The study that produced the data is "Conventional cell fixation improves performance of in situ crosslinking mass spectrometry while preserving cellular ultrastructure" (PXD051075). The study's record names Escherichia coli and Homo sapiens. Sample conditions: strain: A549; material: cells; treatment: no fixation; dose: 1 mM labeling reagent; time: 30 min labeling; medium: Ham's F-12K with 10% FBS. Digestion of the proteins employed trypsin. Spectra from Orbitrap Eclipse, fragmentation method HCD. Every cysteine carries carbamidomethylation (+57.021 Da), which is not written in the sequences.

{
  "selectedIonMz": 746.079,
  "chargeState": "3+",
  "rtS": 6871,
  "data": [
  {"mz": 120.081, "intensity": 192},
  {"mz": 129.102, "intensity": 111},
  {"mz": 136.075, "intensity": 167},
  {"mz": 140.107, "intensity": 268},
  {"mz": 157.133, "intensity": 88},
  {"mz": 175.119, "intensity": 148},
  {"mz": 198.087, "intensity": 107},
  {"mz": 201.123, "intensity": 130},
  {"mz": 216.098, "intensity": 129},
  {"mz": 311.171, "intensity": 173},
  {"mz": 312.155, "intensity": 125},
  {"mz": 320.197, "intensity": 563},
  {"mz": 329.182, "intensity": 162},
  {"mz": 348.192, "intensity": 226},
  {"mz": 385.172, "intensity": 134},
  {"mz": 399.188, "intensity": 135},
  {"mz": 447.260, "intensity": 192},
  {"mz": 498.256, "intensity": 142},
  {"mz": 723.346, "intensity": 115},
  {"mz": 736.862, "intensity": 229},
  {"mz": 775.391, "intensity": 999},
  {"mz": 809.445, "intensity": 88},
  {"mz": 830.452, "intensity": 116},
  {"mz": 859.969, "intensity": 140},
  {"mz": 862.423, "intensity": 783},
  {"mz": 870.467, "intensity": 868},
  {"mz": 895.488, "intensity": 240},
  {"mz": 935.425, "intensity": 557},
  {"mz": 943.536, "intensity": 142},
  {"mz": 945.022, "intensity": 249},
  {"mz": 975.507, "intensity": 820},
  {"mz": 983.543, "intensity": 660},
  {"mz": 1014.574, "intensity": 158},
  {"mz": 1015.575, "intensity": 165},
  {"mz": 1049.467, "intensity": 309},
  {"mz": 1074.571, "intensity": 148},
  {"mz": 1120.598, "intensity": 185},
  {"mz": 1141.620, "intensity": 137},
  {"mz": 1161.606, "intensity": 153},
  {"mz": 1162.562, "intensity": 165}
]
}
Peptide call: K(+56.03)YVATLGVEVHPLVFHTNR (confidence 40%)
Precursor neutral mass: 2235.215 Da
Annotation: {"y8": 983.54, "a2": 320.20, "y17++": 945.02, "y16++": 895.49, "b2": 348.19, "imm F": 120.08, "b3": 447.26, "y9": 1120.60, "imm Y": 136.08, "y1": 175.12, "y15++": 859.97, "y14++": 809.45, "a1": 157.13}